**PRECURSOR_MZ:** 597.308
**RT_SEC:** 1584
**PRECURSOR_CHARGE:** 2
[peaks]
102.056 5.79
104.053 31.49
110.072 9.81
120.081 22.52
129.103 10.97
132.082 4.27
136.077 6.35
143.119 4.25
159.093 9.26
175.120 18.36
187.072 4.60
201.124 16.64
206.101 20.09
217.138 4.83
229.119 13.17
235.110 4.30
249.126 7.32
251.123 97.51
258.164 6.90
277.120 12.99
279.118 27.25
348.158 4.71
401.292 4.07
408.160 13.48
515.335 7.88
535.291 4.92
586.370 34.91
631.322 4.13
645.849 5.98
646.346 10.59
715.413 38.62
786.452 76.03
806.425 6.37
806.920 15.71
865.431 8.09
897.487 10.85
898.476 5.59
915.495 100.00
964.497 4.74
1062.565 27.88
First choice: MFEAEANLIR - confident
Modified residues: none | Formula: C52H84N14O16S | Intensity explained: 76% | Backbone bonds with an ion: 8 of 9 | Organism: Acididesulfobacillus acetoxydans | Observed mass: 1192.601 Da | Order taken from the database: none
Identified fragments: 175.120 y1, 401.292 y3, 515.335 y4, 586.370 y5, 715.413 y6, 786.452 y7, 915.495 y8, 1062.565 y9, 279.118 b2, 408.160 b3, 897.487 y8-H2O, 898.476 y8-NH3, 251.123 a2, 249.126 internal FE-CO, 277.120 internal FE, 348.158 internal FEA, 102.056 immonium E, 104.053 immonium M, 120.081 immonium F

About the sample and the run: This sample is of Acididesulfobacillus acetoxydans origin. Recorded for this sample: strain: DSM 29876; material: cells; medium: anoxic basal medium with glycerol and yeast extract; time: mid-exponential phase; treatment: nitrate as electron acceptor (20 mM nitrate). Peptides were produced with trypsin as the protease. MS instrument: Orbitrap Exploris 480 | fragmentation: HCD.